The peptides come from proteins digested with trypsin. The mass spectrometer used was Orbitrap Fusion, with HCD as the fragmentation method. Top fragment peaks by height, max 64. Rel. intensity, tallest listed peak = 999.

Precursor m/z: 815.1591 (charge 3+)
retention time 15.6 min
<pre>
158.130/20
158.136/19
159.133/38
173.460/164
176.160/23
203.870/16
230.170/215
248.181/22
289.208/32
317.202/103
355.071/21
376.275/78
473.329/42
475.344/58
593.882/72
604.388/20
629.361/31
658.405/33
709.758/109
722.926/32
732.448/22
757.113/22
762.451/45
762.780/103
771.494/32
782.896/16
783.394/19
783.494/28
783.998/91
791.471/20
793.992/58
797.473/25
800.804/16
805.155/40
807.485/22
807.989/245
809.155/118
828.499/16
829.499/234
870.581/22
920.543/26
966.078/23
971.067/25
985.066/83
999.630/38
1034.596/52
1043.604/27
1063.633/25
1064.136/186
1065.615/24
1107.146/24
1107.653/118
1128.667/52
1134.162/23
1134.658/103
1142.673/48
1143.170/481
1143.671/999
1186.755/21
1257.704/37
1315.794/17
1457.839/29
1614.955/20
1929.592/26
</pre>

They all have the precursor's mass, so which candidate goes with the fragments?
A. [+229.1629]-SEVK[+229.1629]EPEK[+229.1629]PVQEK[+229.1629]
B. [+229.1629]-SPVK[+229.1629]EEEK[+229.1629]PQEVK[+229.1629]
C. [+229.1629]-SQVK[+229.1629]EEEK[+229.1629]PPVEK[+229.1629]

Choice B ([+229.1629]-SPVK[+229.1629]EEEK[+229.1629]PQEVK[+229.1629]). The matched b and y ions number 16 for A, 23 for B and 6 for C.

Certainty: 0.99
Annotation:
807.989	b8++
829.499	y5
230.170	tag ion
1064.136	y12++
809.155	prec-H2O+++
709.758	y12+++
317.202	b1
985.066	b11++
376.275	y1
593.882	y6++
475.344	y2
1034.596	b12++
1128.667	b6
999.630	b5
1257.704	b7
658.405	y7++
289.208	a1
722.926	y8++
629.361	b7++
920.543	b10++
966.078	y10++
732.448	y4
870.581	b4
1186.755	y6
604.388	y3
1614.955	b8
1315.794	y7